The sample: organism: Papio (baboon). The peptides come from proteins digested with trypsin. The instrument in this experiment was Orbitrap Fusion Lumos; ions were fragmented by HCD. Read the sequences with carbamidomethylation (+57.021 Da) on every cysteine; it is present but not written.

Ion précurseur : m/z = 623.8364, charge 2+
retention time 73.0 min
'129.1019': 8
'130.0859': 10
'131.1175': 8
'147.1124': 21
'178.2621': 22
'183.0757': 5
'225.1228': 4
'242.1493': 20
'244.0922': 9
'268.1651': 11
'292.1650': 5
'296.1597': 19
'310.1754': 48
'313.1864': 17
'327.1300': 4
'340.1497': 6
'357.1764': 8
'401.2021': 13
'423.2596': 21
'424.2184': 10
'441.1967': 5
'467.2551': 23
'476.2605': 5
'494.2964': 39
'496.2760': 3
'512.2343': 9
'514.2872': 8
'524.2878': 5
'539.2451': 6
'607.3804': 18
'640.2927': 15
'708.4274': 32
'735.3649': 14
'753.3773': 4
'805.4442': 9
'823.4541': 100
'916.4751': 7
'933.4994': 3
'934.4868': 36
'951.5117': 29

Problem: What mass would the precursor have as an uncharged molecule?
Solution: First m/z − 1.00728, then × 2: 1245.658 Da.

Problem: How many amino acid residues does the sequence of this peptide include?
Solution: 11 residues in total.

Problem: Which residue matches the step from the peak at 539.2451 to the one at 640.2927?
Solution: Between the peaks lies a gap of 101.0476, matching threonine (T), for which the residue mass is 101.0477.

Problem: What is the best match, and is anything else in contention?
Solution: [Gln->pyro-Glu]-QALQDTLALYK
Confidence: 0.99

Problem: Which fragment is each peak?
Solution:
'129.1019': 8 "y1-H2O"
'130.0859': 10 "y1-NH3"
'131.1175': 8 "unassigned"
'147.1124': 21 "y1"
'178.2621': 22 "unassigned"
'183.0757': 5 "b2"
'225.1228': 4 "unassigned"
'242.1493': 20 "int LQ"
'244.0922': 9 "int QD"
'268.1651': 11 "a3"
'292.1650': 5 "y2-H2O"
'296.1597': 19 "b3"
'310.1754': 48 "y2"
'313.1864': 17 "int ALQ"
'327.1300': 4 "unassigned"
'340.1497': 6 "unassigned"
'357.1764': 8 "int LQD"
'401.2021': 13 "int DTLA"
'423.2596': 21 "y3"
'424.2184': 10 "b4"
'441.1967': 5 "unassigned"
'467.2551': 23 "y8-H2O^2"
'476.2605': 5 "y8^2"
'494.2964': 39 "y4"
'496.2760': 3 "unassigned"
'512.2343': 9 "unassigned"
'514.2872': 8 "unassigned"
'524.2878': 5 "y9-NH3^2"
'539.2451': 6 "b5"
'607.3804': 18 "y5"
'640.2927': 15 "b6"
'708.4274': 32 "y6"
'735.3649': 14 "b7-H2O"
'753.3773': 4 "b7"
'805.4442': 9 "y7-H2O"
'823.4541': 100 "y7"
'916.4751': 7 "unassigned"
'933.4994': 3 "y8-H2O"
'934.4868': 36 "y8-NH3"
'951.5117': 29 "y8"

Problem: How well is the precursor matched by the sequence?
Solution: Error -1.8 ppm vs. calculated m/z 623.8375.

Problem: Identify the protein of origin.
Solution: Spectrin beta chain (SPTBN1, A0A2I3M122, Papio anubis), residues 843 to 853.

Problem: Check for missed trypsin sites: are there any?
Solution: No missed sites.